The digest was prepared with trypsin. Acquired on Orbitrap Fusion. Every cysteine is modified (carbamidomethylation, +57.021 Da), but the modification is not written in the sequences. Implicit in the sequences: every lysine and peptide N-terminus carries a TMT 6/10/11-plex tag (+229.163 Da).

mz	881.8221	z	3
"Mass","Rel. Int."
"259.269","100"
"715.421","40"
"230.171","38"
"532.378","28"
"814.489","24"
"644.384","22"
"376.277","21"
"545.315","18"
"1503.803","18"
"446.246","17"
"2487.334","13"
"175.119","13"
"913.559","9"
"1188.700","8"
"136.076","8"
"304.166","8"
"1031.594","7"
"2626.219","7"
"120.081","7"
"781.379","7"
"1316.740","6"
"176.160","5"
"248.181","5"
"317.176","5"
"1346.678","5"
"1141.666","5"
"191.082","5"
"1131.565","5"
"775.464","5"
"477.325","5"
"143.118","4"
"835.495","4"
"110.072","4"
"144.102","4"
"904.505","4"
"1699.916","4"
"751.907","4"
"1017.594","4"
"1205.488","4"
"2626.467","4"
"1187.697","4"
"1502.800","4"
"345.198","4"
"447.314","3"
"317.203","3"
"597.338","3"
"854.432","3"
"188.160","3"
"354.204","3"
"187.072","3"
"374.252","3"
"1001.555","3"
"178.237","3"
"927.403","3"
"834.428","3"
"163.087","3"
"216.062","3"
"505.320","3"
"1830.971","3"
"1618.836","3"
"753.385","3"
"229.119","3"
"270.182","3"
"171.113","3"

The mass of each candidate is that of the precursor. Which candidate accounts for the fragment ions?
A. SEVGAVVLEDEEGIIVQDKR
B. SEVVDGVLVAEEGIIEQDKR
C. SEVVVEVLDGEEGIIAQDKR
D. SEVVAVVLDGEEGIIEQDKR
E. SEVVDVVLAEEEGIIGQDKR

Choice D (SEVVAVVLDGEEGIIEQDKR). Match counts for b and y ions: 6 for A, 11 for B, 7 for C, 17 for D and 10 for E.

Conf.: almost certain
Peak annotations:
mz,ion
715.421,b5
230.171,intact tag
532.378,y2
814.489,b6
644.384,b4
545.315,b3
446.246,b2
175.119,y1
913.559,b7
1316.740,y9
1141.666,b9
775.464,y4
904.505,y5
751.907,y11++
1017.594,y6
1187.697,y8
1502.800,y11
317.203,b1
270.182,internal VVA